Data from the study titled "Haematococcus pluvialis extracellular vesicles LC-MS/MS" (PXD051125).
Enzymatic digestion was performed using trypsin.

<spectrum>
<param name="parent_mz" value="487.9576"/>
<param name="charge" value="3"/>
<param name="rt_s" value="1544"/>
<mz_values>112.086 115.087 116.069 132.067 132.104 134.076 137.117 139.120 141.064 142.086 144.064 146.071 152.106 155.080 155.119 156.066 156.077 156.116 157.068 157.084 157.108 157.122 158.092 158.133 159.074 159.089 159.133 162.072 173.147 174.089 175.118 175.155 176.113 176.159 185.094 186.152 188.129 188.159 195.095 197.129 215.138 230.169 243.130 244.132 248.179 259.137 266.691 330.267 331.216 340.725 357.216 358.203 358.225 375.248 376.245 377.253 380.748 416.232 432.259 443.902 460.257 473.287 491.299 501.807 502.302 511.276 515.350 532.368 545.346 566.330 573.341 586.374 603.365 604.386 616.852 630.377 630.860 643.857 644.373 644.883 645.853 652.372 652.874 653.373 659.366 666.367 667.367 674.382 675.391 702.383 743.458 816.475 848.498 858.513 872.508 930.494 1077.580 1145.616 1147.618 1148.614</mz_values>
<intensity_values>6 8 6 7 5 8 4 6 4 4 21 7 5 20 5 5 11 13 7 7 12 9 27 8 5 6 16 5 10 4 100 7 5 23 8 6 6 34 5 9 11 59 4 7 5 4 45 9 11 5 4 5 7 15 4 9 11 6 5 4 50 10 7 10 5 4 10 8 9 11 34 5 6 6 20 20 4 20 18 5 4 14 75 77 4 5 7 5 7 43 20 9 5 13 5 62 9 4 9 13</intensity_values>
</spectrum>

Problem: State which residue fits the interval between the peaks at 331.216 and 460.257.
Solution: Taking the difference yields 129.041, in agreement with glutamate (E), residue mass 129.043.

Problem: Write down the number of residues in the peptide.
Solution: 8 residues.

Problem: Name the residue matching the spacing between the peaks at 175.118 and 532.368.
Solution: gap=357.250; residue=lysine (K) with a TMT 6/10/11-plex tag; residue mass=357.258

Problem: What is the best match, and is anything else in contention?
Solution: (tmt)-TEIELDK(tmt)R (near certain)

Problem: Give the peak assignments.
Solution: 175.118: y1; 930.494: b6; 230.169: intact tag; 460.257: b2; 266.691: y2^2; 702.383: b4; 573.341: b3; 158.092: y1-NH3; 630.377: y3-NH3; 743.458: y4-NH3; 644.373: b7^2; 157.108: y1-H2O; 380.748: y4^2; 331.216: b1; 566.330: y7^2; 501.807: y6^2; 515.350: y2-NH3; 545.346: a3; 532.368: y2; 112.086: imm(R-NH3); 432.259: a2; 586.374: internal LDK(tmt)